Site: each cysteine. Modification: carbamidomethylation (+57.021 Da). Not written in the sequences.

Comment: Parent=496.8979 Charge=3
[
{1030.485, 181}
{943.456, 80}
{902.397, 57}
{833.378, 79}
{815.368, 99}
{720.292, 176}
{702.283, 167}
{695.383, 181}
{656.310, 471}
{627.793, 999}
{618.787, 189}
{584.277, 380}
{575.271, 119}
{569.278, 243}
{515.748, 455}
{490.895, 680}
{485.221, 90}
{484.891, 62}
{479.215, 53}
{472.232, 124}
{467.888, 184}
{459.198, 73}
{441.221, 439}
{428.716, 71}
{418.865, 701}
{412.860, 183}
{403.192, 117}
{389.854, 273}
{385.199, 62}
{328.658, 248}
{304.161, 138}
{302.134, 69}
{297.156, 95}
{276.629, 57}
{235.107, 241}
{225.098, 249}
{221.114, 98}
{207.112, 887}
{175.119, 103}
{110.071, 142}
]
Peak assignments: 175.12 -> y1 +R, 304.16 -> y2 +E, 441.22 -> y3 +H, 221.11 -> y3^2, 569.28 -> y4 +Q, 656.31 -> y5 +S, 328.66 -> y5^2, 385.20 -> y6^2 +L, 428.72 -> y7^2 +S, 943.46 -> y8 +S, 472.23 -> y8^2, 1030.49 -> y9 +S, 515.75 -> y9^2, 584.28 -> y10^2 +H, 389.85 -> y10^3, 627.79 -> y11^2 +S, 418.87 -> y11^3, 467.89 -> y12^3 +F, 235.11 -> b2 +SF, 459.20 -> b4 +SH, 720.29 -> b7 +SSS, 833.38 -> b8 +L, 276.63 -> y4-NH3^2, 575.27 -> y10-H2O^2, 618.79 -> y11-H2O^2, 702.28 -> b7-H2O, 815.37 -> b8-H2O, 902.40 -> b9-H2O, 207.11 -> a2, 490.90 -> precursor-H2O^3, 225.10 -> internal SH, 110.07 -> Imm-H
Call: SFSHSSSLSQHER (prob. 99%)
Monoisotopic mass: 1487.6753 Da
Precursor error: -2.3 ppm
Explained intensity: 91%
Bonds covered: 12 of 12

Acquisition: Sample details: run type: standard. Precursor fragmentation: HCD. Sample: chemically synthesised peptides.